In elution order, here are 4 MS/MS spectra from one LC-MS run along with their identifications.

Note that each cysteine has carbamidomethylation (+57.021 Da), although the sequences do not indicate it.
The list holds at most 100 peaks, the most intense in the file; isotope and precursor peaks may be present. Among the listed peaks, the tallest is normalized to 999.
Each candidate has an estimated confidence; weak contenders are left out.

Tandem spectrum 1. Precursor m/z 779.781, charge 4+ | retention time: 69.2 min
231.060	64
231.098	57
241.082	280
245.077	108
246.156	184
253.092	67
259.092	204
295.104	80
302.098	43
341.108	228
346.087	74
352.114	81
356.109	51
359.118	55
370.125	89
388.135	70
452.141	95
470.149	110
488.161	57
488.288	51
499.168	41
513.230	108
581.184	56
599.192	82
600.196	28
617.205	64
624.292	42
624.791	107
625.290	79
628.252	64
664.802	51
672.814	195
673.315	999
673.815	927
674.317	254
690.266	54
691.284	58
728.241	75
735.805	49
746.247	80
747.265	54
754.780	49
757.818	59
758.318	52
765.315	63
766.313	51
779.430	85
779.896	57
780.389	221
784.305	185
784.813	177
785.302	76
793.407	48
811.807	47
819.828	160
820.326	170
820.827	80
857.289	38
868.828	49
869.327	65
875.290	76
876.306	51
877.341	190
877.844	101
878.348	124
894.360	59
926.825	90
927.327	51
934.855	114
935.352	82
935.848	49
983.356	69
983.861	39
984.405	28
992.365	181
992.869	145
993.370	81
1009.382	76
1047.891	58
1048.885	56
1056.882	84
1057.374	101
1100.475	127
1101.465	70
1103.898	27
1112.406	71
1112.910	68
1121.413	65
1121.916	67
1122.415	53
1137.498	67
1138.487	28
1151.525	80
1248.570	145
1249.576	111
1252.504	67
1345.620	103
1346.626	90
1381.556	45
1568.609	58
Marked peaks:
mz,ion
302.098,internal GDE
341.108,b4-H2O
346.087,internal DDD
359.118,b4
370.125,internal EEE-H2O
388.135,internal EEE
470.149,b5-H2O
488.161,b5
513.230,y4
599.192,b6-H2O
600.196,b6-H2O M+1
617.205,b6
628.252,y5
691.284,y11^2
728.241,b7-H2O
746.247,b7
765.315,y6
766.313,y6 M+1
784.305,y13^2
784.813,y13^2 M+1
819.828,y14^2
820.326,y14^2 M+1
820.827,y14^2 M+2
857.289,b8-H2O
868.828,y15-NH3^2
869.327,y15-NH3^2 M+1
875.290,b8
877.341,y15^2
877.844,y15^2 M+1
878.348,y15^2 M+2
894.360,y7
934.855,y16^2
935.352,y16^2 M+1
935.848,y16^2 M+2
983.356,y17-H2O^2
983.861,y17-H2O^2 M+1
992.365,y17^2
992.869,y17^2 M+1
993.370,y17^2 M+2
1009.382,y8
1047.891,y18-H2O^2
1056.882,y18^2
1112.406,y19-H2O^2
1112.910,y19-H2O^2 M+1
1121.413,y19^2
1121.916,y19^2 M+1
1122.415,y19^2 M+2
1252.504,y10
1381.556,y11
Proposed peptide: EGGDEEEEEEDDDAGEEDKDEHDHDEL
Confidence: 99%
Other contenders: none found
Modifications: none | Backbone bonds with an ion: 18 of 26 | Protein match: Calreticulin (MEDL_18512, A0A8S3R7D4) | Taxon: Mytilus edulis | Measured neutral mass: 3115.095 Da | Residues whose order the peaks leave open: E1-D4, G15-E16, D18-K19, H24-L27

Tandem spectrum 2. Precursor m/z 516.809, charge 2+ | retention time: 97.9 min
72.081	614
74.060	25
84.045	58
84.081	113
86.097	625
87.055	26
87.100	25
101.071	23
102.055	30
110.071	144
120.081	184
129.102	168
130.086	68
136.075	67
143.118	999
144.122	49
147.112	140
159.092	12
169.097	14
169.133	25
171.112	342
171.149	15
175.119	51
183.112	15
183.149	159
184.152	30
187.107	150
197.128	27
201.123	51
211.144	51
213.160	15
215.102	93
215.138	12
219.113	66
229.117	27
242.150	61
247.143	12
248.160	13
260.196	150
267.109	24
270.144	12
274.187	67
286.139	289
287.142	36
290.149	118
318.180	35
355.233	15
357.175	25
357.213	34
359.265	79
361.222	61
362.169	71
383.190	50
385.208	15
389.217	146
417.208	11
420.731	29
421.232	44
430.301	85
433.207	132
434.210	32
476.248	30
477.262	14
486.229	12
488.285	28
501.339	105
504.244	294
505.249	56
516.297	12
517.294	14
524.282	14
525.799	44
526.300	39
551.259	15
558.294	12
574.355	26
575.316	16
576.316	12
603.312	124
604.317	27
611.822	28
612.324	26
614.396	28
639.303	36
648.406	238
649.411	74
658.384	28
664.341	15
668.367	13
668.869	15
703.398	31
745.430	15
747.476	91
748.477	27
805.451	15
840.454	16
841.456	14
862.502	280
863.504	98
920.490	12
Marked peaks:
mz,ion
72.081,Imm-V
84.081,Imm-K-NH3
86.097,Imm-L/I
87.100,Imm-L/I M+1
120.081,Imm-F
129.102,y1-H2O
130.086,y1-NH3
143.118,a2
144.122,a2 M+1
147.112,y1
171.112,b2
187.107,internal VD-CO
213.160,internal VI
215.102,internal VD
219.113,internal FA
242.150,internal AAV
247.143,internal VF
260.196,y2
286.139,b3
287.142,b3 M+1
290.149,internal FAA
318.180,internal VFA
355.233,internal AAVI
357.213,a4
359.265,y3
362.169,internal DVF
385.208,b4
389.217,internal VFAA
430.301,y4
433.207,internal DVFA
434.210,internal DVFA M+1
501.339,y5
575.316,a6
576.316,a6 M+1
603.312,b6
604.317,b6 M+1
648.406,y6
649.411,y6 M+1
747.476,y7
748.477,y7 M+1
862.502,y8
863.504,y8 M+1
Proposed peptide: AVDVFAAVIK
Confidence: 99%
Other contenders: none found
Modifications: none | Backbone bonds with an ion: 8 of 9 | Measured neutral mass: 1031.603 Da | Residues whose order the peaks leave open: A1-V2

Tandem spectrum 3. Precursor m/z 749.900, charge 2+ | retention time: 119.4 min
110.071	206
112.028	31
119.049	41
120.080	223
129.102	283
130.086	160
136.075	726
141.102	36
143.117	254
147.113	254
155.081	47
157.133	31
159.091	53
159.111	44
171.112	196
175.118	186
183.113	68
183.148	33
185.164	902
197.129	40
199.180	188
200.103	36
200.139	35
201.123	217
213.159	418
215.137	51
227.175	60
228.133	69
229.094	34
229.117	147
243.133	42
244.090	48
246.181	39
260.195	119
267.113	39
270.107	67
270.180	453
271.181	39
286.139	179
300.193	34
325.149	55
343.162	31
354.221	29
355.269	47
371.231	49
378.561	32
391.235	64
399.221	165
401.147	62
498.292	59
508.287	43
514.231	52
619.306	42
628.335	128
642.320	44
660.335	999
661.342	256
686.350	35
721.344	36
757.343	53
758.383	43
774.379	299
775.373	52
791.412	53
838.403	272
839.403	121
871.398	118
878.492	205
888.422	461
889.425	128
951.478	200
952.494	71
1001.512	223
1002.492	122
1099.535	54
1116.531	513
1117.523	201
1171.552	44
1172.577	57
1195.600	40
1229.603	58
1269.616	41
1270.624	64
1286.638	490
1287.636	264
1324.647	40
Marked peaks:
mz,ion
129.102,y1-H2O
130.086,y1-NH3
143.117,internal LG-CO
147.113,y1
155.081,internal PG
171.112,internal LG
185.164,a2
200.139,internal IN-CO
201.123,internal LD-CO
213.159,b2
228.133,internal IN
229.094,internal NN
229.117,internal LD
260.195,y2
270.107,internal PGD
270.180,b3
271.181,b3 M+1
286.139,internal GLD
343.162,internal DIN
391.235,y3
399.221,internal LGLD
401.147,internal PGDM
498.292,b5
514.231,internal PGDML
642.320,y6-H2O
660.335,y6
661.342,y6 M+1
774.379,y7
871.398,y8-NH3
888.422,y8
889.425,y8 M+1
1001.512,y9
1116.531,y10
1269.616,y12-NH3
1286.638,y12
1287.636,y12 M+1
Proposed peptide: VLGLDINNPGDMLK
Confidence: 99%
Other contenders: none found
Modifications: none | Backbone bonds with an ion: 10 of 13 | Protein match: ABCA5 (MEDL_57467, A0A8S3UP62) | Taxon: Mytilus edulis | Measured neutral mass: 1497.785 Da | Residues whose order the peaks leave open: V1-L2, P9-D11

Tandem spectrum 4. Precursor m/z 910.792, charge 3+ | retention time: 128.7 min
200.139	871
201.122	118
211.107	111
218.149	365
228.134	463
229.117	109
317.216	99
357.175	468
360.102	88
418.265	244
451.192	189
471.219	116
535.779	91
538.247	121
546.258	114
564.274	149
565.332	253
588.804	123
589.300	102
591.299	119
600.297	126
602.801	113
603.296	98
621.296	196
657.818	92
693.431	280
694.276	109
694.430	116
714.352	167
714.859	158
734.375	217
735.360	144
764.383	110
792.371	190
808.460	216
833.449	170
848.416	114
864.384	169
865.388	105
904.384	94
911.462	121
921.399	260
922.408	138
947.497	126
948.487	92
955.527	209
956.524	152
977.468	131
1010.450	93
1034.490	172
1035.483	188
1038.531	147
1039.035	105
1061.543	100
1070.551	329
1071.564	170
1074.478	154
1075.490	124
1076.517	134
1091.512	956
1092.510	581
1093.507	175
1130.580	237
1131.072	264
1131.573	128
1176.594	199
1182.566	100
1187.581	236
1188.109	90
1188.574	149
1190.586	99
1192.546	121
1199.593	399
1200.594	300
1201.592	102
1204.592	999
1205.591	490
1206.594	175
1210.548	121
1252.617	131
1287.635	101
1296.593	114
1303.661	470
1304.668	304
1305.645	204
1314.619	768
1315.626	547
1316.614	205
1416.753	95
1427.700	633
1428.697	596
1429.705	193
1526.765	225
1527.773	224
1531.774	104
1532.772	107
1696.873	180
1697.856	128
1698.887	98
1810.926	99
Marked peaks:
mz,ion
200.139,a2
201.122,y2-NH3
211.107,b2-NH3
218.149,y2
228.134,b2
229.117,internal LD
317.216,y3
357.175,b3
360.102,internal DED
418.265,y4
451.192,internal PSHE
471.219,b4
535.779,y9^2
546.258,b10^2
564.274,internal PSHEL
565.332,y5
591.299,y10-H2O^2
600.297,y10^2
602.801,b11^2
621.296,internal PSHELG
657.818,y11^2
693.431,y6
694.430,y6 M+1
714.352,y12^2
714.859,y12^2 M+1
792.371,b7
808.460,y7
904.384,b8-NH3
921.399,b8
922.408,b8 M+1
955.527,y8
956.524,y8 M+1
1034.490,b9
1038.531,y18^2
1039.035,y18^2 M+1
1070.551,y9
1071.564,y9 M+1
1074.478,b10-NH3
1075.490,b10-NH3 M+1
1091.512,b10
1092.510,b10 M+1
1093.507,b10 M+2
1130.580,y20^2
1131.072,y20^2 M+1
1131.573,y20^2 M+2
1176.594,a11
1182.566,y10-NH3
1187.581,y21^2
1199.593,y10
1200.594,y10 M+1
1201.592,y10 M+2
1204.592,b11
1205.591,b11 M+1
1206.594,b11 M+2
1296.593,y11-H2O
1303.661,b12
1304.668,b12 M+1
1314.619,y11
1315.626,y11 M+1
1416.753,b13
1427.700,y12
1428.697,y12 M+1
1429.705,y12 M+2
1526.765,y13
1527.773,y13 M+1
1531.774,b14
1532.772,b14 M+1
1696.873,y15
Proposed peptide: NLENPSHELGLVLDEDFDKFTVAK
Confidence: 99%
Other contenders: none found
Modifications: none | Backbone bonds with an ion: 20 of 23 | Measured neutral mass: 2729.354 Da | Residues whose order the peaks leave open: N1-L2, P5-S6, A23-K24

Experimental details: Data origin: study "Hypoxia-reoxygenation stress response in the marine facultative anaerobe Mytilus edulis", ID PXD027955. organism=Mytilus edulis. Conditions of this sample: material: digestive gland mitochondria; extract: phosphoprotein enrichment; treatment: hypoxia-reoxygenation (10 min anoxia, 15 min reoxygenation). Digest: trypsin. Data acquired on Q Exactive.